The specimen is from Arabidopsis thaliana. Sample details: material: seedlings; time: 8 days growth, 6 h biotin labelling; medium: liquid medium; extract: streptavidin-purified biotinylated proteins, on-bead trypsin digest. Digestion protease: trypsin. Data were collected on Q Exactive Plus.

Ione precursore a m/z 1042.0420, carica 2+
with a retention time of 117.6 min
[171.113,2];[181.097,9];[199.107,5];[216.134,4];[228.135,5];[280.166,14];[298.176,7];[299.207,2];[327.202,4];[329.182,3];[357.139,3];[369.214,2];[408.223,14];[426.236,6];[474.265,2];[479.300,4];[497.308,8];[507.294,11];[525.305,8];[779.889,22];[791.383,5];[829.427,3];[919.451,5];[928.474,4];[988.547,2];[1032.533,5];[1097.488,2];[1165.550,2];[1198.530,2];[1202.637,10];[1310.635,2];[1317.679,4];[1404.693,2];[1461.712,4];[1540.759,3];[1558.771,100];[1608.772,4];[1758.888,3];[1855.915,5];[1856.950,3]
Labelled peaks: y4 474.265, y7 791.383, y8 919.451, y9 1032.533, y11 1202.637, y12 1317.679, y13 1404.693, y14 1461.712, y15 1558.771, y15++ 779.889, y16++ 829.427, y17 1758.888, y18 1855.915, y18++ 928.474, b3 228.135, b5 426.236, b6 525.305, y15-H2O 1540.759, b5-H2O 408.223, b6-H2O 507.294, a6 497.308, int GL 171.113, int PT-H2O 181.097, int PT 199.107, int VPT-H2O 280.166, int VPT 298.176, int LQS 329.182, int PGSD 357.139
Candidate: AGVPTVPGSDGLLQSTEEAVR
ID confidence: firm
Alternatives: none found
Molecular formula: C88H147N25O33
Calculated mass: 2082.0593 Da
Backbone bonds with an ion: 12 of 20
Order not shown by the fragments: A1-V3, G11-L12, S15-E17, E18-R21